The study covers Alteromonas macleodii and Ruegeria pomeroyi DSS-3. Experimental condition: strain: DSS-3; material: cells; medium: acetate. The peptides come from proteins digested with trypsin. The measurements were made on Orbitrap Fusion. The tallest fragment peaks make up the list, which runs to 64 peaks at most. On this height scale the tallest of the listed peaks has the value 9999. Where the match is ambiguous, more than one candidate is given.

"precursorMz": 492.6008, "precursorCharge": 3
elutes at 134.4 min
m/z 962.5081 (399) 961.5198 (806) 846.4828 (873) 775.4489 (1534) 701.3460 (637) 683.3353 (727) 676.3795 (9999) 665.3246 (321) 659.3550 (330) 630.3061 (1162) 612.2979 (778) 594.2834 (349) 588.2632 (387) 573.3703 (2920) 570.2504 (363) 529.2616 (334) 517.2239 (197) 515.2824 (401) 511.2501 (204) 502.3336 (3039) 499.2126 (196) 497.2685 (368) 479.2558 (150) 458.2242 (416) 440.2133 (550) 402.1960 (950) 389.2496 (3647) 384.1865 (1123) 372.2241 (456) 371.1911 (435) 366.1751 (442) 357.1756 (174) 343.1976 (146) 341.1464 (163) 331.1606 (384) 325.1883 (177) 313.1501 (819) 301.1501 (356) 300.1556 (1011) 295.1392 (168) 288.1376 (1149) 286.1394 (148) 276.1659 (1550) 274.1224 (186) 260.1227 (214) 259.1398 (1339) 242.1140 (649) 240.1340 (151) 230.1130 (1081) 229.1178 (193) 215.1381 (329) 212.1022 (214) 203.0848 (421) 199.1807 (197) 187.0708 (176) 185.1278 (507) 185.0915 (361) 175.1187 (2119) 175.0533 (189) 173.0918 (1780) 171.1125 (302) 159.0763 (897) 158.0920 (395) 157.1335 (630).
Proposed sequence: TASAALDAVCALITR [very strong, 99%]
PTMs: none
Calculated mass: 1474.7814 Da
Error: -0.5 ppm
Intensity explained: 89%
Source protein: DNA-binding protein HU (hup, Q5LM20)
Location: 20-34
Neutral mass: 1474.781 Da
Order taken from the database: T1-A2
Peak annotations:
- int AL-CO, 157.1335
- y1-NH3, 158.0920
- int AS, 159.0763
- int AV, 171.1125
- b2, 173.0918
- int CA, 175.0533
- y1, 175.1187
- int AL, 185.1278
- int DA, 187.0708
- int VC, 203.0848
- int ASA-H2O, 212.1022
- int IT, 215.1381
- int LD, 229.1178
- int ASA, 230.1130
- b3-H2O, 242.1140
- y2-NH3, 259.1398
- b3, 260.1227
- int AVC, 274.1224
- y2, 276.1659
- int DAV, 286.1394
- int CAL, 288.1376
- int ALD, 300.1556
- int ASAA, 301.1501
- b4-H2O, 313.1501
- b4, 331.1606
- int SAAL, 343.1976
- int AALD, 371.1911
- y3-NH3, 372.2241
- b5-H2O, 384.1865
- y3, 389.2496
- b5, 402.1960
- b6-H2O, 497.2685
- y4, 502.3336
- b6, 515.2824
- y5, 573.3703
- b7-H2O, 612.2979
- b7, 630.3061
- y6-NH3, 659.3550
- y6, 676.3795
- b8-H2O, 683.3353
- b8, 701.3460
- y7, 775.4489
- y8, 846.4828
- y9, 961.5198